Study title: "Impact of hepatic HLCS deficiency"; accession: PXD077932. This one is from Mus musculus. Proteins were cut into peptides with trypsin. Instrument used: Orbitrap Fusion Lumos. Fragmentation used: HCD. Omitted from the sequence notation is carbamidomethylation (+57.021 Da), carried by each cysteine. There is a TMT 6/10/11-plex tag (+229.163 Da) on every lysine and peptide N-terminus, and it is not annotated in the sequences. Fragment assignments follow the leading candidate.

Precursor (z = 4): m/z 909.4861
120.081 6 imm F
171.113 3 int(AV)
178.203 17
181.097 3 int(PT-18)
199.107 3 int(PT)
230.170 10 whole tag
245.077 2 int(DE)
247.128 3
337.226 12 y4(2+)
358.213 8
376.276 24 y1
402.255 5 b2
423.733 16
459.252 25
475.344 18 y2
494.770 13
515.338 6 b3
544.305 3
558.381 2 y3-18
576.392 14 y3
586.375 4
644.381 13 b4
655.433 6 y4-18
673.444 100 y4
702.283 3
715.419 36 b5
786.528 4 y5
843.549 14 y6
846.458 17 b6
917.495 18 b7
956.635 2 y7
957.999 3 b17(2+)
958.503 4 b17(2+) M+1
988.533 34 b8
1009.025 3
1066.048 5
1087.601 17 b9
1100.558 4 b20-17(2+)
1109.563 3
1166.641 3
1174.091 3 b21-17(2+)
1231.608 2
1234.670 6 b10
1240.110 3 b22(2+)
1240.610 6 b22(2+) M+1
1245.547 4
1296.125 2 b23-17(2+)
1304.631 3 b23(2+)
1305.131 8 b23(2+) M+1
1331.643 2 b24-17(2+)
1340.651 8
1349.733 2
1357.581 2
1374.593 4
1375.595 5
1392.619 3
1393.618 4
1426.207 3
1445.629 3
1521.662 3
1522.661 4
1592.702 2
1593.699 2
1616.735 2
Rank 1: TAIEAMAAVFGGTQSLHTNSFDEALGLPTVK
Match confidence: 99%
Next best: none found
Mods: only the fixed ones | Molecular formula: C156[13C]8H262N38[15N]2O50S | Precursor error: +1.0 ppm | Cleavages seen: 19 of 30 | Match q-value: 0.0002 | Protein: Methylmalonyl-CoA mutase, mitochondrial (Mmut, P16332) | Residues: 368-398 | Species: Mus musculus | Precursor neutral mass: 3633.915 Da | Order taken from the database: T1-A2, G11-H17, T18-D22